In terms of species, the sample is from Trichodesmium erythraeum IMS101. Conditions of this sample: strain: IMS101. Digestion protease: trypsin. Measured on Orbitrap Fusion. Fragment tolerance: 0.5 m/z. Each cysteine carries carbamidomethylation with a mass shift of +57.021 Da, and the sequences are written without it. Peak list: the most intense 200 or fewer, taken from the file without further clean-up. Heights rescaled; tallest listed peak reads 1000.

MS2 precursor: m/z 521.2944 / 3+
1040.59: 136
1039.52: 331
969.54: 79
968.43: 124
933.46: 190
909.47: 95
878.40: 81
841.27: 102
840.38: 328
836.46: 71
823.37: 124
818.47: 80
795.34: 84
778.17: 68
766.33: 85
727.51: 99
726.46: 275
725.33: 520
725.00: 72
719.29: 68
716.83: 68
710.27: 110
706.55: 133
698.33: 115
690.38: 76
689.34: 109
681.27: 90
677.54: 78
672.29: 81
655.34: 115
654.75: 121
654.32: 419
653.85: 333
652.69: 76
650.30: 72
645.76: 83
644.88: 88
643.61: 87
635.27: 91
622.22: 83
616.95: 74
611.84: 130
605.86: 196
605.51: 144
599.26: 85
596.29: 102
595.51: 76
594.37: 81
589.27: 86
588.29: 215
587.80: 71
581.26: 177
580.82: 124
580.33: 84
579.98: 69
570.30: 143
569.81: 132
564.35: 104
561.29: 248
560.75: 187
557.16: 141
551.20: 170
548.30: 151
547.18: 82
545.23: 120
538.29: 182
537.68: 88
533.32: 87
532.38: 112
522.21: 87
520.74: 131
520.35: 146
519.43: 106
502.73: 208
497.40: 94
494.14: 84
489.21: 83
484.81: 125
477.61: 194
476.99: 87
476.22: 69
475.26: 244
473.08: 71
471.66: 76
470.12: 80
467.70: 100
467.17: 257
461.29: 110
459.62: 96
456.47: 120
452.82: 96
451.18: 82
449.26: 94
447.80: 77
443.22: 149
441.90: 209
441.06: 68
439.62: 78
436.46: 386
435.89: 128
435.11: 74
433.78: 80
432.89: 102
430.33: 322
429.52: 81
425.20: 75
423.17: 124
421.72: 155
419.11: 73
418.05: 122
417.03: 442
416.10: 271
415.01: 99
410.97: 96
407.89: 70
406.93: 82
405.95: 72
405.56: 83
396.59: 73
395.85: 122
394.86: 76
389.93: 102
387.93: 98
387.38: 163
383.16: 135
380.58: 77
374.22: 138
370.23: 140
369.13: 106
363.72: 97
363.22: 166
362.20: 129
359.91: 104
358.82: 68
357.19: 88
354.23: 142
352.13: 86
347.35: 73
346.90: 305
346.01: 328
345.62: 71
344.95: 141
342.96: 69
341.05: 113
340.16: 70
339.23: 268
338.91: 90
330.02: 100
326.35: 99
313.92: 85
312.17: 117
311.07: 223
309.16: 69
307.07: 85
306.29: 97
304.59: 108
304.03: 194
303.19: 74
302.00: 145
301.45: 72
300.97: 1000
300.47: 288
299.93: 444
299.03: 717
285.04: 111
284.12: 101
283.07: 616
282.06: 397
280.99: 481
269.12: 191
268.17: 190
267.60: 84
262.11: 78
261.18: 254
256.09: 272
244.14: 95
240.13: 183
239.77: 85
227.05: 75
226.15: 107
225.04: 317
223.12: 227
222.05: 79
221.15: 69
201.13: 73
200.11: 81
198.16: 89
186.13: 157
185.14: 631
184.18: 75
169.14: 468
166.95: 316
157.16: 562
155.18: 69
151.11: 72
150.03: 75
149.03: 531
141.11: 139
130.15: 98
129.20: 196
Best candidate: LAAPAVAKN(deam)HVDINK
Posterior probability: 0.95
Formula: C69H116N20O21
Theoretical neutral mass: 1560.8624 Da
Mass error: -0.7 ppm
Source protein: D-fructose 1,6-bisphosphatase class 2/sedoheptulose 1,7-bisphosphatase (Tery_0948, Q117I5)
Location: 135-149
Species: Trichodesmium erythraeum
Precursor neutral mass: 1560.861 Da
Stretches of unproven order: N14-K15
Annotated peaks: 185.14: b2+, 157.16: a2+, 725.33: y6+, 280.99: y7+++, 654.32: y12++, 436.46: y12+++, 1039.52: y9+, 840.38: y7+, 726.46: y6+ 13C, 256.09: b3+, 261.18: y2+, 588.29: y5+, 605.51: y11++, 374.22: y3+, 1040.59: y9+ 13C, 569.81: y10++, 484.81: y8++, 968.43: y8+, 689.34: y13++, 841.27: y7+ 13C, 589.27: y5+ 13C, 489.21: y4+, 594.37: b7+, 969.54: y8+ 13C, 725.00: y14++